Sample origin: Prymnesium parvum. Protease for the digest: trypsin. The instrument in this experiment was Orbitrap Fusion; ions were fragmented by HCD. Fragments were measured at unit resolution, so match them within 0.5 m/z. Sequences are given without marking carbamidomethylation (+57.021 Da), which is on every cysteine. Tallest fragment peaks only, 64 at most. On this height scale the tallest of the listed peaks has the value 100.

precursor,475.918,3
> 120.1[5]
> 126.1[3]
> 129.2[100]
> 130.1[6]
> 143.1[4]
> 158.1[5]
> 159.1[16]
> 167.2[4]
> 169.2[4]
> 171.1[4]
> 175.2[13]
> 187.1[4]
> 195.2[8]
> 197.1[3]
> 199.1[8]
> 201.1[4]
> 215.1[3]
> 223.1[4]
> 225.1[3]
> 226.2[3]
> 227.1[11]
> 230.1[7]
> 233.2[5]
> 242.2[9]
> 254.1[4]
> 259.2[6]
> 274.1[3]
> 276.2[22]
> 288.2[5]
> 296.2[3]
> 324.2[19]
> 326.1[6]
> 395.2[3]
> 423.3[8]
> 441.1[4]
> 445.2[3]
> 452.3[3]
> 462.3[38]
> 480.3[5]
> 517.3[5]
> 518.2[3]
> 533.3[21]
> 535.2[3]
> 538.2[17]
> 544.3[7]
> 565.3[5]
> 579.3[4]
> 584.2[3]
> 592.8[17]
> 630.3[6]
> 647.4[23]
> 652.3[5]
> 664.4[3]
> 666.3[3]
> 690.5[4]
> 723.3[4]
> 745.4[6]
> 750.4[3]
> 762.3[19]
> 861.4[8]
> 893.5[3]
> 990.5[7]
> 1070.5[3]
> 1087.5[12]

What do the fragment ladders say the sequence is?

Given a precursor m/z of 475.918 and a charge of 3+, the neutral mass equals 1424.732 Da.

Starting from water plus a proton (19.018), the y series reads from the C-terminus:
y1 175.2: +156.2 = R
y2 276.2: +101.0 = T
y3 462.3: +186.1 = W
y4 533.3: +71.0 = A
y5 647.4: +114.1 = N
y6 762.3: +114.9 = D
y7 861.4: +99.1 = V
y8 990.5: +129.1 = E
y9 1087.5: +97.0 = P
Spacing between the final y ion and MH+: 338.2 = unidentified residues

b ions, from the N-terminus, starting at a proton (1.007):
b2 242.2: +241.2 = a gap that could be K/Q + L/I
b(n) 565.3: +323.1 = a gap that could be C(+57.02) + Y, or H + W
b(n) 664.4: +99.1 = V
b(n) 893.5: +229.1 = a gap that could be D + N, or K/Q + T

From b 242.2, y 1087.5 and the neutral mass: 97.0 = P

From these steps alone: {241.2}PPEVDNAWTR.

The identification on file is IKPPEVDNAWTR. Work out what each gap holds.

241.2: IK, 241.179 by calculation
The whole peptide comes to 1424.741 Da, against 1424.732 measured.

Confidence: almost certain
Identified fragments: 175.2: y1; 276.2: y2; 462.3: y3; 533.3: y4; 647.4: y5; 762.3: y6; 861.4: y7; 990.5: y8; 1087.5: y9; 544.3: y9²⁺; 592.8: y10²⁺; 242.2: b2; 565.3: b5; 664.4: b6; 893.5: b8; 158.1: y1-NH3; 259.2: y2-NH3; 445.2: y3-NH3; 630.3: y5-NH3; 1070.5: y9-NH3; 159.1: Imm-W